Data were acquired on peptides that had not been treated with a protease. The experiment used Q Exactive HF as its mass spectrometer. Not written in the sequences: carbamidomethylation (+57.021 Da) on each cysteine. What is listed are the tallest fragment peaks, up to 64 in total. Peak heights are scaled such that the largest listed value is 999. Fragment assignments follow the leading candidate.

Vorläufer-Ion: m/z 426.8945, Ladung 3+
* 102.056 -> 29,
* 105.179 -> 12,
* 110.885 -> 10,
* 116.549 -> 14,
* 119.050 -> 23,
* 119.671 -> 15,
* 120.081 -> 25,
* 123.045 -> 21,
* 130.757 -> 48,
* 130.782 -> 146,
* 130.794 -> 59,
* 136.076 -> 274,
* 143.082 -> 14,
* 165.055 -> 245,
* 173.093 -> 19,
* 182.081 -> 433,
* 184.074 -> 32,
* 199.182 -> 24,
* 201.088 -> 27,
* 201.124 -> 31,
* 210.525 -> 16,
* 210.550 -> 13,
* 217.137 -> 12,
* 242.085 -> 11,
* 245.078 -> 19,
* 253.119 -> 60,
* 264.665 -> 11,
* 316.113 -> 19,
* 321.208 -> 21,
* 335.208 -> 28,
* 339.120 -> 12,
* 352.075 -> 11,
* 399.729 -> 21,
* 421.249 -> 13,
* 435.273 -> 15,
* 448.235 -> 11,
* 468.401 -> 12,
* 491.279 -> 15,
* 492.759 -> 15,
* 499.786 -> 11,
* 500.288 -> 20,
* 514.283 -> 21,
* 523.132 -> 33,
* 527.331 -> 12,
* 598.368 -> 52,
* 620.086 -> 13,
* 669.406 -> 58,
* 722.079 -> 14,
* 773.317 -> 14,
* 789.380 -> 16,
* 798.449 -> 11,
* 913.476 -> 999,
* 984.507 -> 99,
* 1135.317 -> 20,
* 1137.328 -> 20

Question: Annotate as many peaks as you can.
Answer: 182.081: y1 +Y | 253.119: y2 +A | 527.331: b4 | 598.368: b5 +A | 669.406: b6 +A | 335.208: b6^2 | 798.449: b7 +E | 399.729: b7^2 | 913.476: b8 +D | 448.235: b8-H2O^2 | 143.082: int. AA | 173.093: int. EA-CO | 201.088: int. EA | 245.078: int. ED | 316.113: int. AED | 102.056: immonium E | 136.076: immonium Y

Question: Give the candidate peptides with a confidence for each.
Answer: RKLEAAEDIAY
How sure: almost certain
Next best: none in contention

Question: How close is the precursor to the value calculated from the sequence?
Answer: The error is +0.1 ppm, given a calculated m/z of 426.8945.

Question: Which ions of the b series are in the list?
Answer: b4, b5, b6, b7 and b8.

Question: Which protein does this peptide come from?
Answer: Prohibitin 1 (PHB1, P35232), residues 239 to 249.

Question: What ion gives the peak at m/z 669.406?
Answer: The ion b6 accounts for m/z 669.406: the first 6 residues (RKLEAA), charge 1+.